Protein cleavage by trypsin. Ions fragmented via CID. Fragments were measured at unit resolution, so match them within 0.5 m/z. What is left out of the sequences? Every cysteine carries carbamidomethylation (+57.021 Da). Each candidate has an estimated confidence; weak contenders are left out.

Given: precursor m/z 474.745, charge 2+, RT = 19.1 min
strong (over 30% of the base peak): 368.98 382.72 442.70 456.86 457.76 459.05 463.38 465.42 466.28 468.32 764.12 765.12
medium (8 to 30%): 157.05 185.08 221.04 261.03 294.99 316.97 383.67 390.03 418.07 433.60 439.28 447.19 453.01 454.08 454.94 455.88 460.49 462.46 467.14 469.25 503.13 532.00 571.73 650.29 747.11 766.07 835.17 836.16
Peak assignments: a2 = 157.05, b2 = 185.08, y3 = 261.03, y7^2+ = 382.72, y4 = 390.03, y8^2+ or a4 = 418.07, precursor-18^2+ = 465.42, y5 = 503.13, y6 = 650.29, y7-17 = 747.11, y7 = 764.12, y7 isotope = 765.12, y8 = 835.17, y8 isotope = 836.16
Putative IDs: {"IANM[Oxidation]IEGGK": 0.99}
Calculated mass: 947.4746 Da; Intensity explained: 40%; Bonds covered: 6 of 8; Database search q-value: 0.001; Measured neutral mass: 947.475 Da